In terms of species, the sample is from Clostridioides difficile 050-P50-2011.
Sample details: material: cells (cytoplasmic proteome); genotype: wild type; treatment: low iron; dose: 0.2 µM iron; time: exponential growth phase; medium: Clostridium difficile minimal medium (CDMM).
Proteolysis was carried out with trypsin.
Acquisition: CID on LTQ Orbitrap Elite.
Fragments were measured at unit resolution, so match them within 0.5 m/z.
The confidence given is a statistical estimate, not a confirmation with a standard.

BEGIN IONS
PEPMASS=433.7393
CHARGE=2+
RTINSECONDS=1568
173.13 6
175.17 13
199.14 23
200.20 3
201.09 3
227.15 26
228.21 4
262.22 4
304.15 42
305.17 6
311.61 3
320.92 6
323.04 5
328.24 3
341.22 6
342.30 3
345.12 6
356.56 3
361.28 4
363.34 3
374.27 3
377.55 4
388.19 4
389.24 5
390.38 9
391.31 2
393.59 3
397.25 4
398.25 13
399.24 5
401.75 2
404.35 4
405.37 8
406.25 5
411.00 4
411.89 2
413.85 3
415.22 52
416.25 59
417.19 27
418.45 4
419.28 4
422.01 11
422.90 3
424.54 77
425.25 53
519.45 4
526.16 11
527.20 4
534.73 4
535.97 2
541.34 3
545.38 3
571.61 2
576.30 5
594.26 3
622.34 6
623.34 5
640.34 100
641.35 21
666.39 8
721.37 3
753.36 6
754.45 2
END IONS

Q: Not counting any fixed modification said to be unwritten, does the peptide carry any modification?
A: Negative.

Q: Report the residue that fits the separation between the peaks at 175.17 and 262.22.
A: The difference is 87.05, which corresponds to serine (S), residue mass 87.03.

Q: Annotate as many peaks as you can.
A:
175.17	y1
262.22	y2
526.16	y4
640.34	y5
753.36	y6
227.15	b2
341.22	b3
622.34	y5-H2O
199.14	a2
424.54	p-H2O^2+
527.20	y4 13C
641.35	y5 13C
754.45	y6 13C

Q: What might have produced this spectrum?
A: ILNTYSR
P(correct): 99%

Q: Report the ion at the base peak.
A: The identity of the m/z 640.34 peak is y5: the last 5 residues (NTYSR), charge 1+.

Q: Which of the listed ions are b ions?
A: b2 and b3.